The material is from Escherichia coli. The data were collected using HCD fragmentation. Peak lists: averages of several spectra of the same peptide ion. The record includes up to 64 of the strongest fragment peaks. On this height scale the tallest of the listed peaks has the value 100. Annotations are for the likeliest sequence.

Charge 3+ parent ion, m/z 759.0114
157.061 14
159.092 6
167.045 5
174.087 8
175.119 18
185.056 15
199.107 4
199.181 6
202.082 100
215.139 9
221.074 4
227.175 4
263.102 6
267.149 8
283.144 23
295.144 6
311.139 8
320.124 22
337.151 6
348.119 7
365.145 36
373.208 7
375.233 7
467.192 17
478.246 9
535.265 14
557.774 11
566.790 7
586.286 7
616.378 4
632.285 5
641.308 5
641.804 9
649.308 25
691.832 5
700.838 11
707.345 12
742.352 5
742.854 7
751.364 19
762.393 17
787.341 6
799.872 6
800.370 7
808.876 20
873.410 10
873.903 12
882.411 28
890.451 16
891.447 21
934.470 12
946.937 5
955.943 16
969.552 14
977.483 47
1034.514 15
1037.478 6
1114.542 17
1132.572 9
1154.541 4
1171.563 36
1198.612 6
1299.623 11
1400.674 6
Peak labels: 175.119 (y1 +R) | 375.233 (y3 +TV) | 478.246 (y4 +C) | 535.265 (y5 +G) | 649.308 (y6 +N) | 762.393 (y7 +I) | 890.451 (y8 +Q) | 977.483 (y9 +S) | 1114.542 (y10 +H) | 557.774 (y10++) | 1171.563 (y11 +G) | 586.286 (y11++) | 1299.623 (y12 +Q) | 1400.674 (y13 +T) | 700.838 (y13++) | 751.364 (y14++ +T) | 808.876 (y15++ +D) | 882.411 (y16++ +F) | 955.943 (y17++ +F) | 1037.478 (y18++ +Y) | 202.082 (b2 +SN) | 365.145 (b3 +Y) | 632.285 (y6-NH3) | 1154.541 (y11-NH3) | 641.308 (y12-H2O++) | 641.804 (y12-NH3++) | 691.832 (y13-H2O++) | 742.352 (y14-H2O++) | 742.854 (y14-NH3++) | 799.872 (y15-H2O++) | 800.370 (y15-NH3++) | 873.903 (y16-NH3++) | 946.937 (y17-H2O++) | 185.056 (b2-NH3) | 348.119 (b3-NH3) | 174.087 (a2) | 337.151 (a3) | 263.102 (internal FD) | 267.149 (internal FF-CO) | 283.144 (internal YF-CO) | 295.144 (internal FF) | 311.139 (internal YF)
Interpretation: SNYFFDTTQGHSQINGCTVR - 99%
PTMs: none